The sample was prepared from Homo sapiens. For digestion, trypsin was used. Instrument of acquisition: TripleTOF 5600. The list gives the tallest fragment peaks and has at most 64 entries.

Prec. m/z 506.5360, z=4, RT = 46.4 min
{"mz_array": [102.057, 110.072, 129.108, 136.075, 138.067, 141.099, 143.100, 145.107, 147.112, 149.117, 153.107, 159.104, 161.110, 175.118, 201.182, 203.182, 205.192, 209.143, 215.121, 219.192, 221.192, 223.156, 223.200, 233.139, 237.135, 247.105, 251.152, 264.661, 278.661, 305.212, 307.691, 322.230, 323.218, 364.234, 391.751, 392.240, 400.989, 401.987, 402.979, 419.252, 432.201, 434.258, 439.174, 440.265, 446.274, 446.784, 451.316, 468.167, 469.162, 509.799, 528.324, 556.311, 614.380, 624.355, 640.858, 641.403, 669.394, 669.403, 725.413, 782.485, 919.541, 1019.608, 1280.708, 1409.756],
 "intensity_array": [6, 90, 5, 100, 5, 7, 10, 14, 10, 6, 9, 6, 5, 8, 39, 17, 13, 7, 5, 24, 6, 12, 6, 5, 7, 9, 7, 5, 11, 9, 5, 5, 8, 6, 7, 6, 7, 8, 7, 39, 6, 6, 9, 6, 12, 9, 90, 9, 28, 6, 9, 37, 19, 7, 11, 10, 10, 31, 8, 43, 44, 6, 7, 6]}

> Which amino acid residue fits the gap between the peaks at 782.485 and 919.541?
The peaks are 137.056 apart, matching histidine (H) with residue mass 137.059.

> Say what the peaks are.
y1 = 451.316 | y2 = 614.380 | y2++ = 307.691 | b1 = 419.252 | b2 = 556.311 | b2++ = 278.661 | b3 = 669.403 | b4 = 782.485 | b4++ = 391.751 | b5 = 919.541 | b6++ = 509.799 | b8 = 1280.708 | b8++ = 640.858 | b9 = 1409.756 | y3-H2O = 725.413 | a2 = 528.324 | a3 = 641.403 | int(HL-CO) = 223.156 | int(HV) = 237.135 | int(HL) = 251.152 | int(HLL) = 364.234 | imm(E) = 102.057 | imm(H) = 110.072 | imm(Y) = 136.075 | whole tag = 305.212

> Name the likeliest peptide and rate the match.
{"[+304.2054]-NHLLHVFDEYK[+304.2054]": "secure"}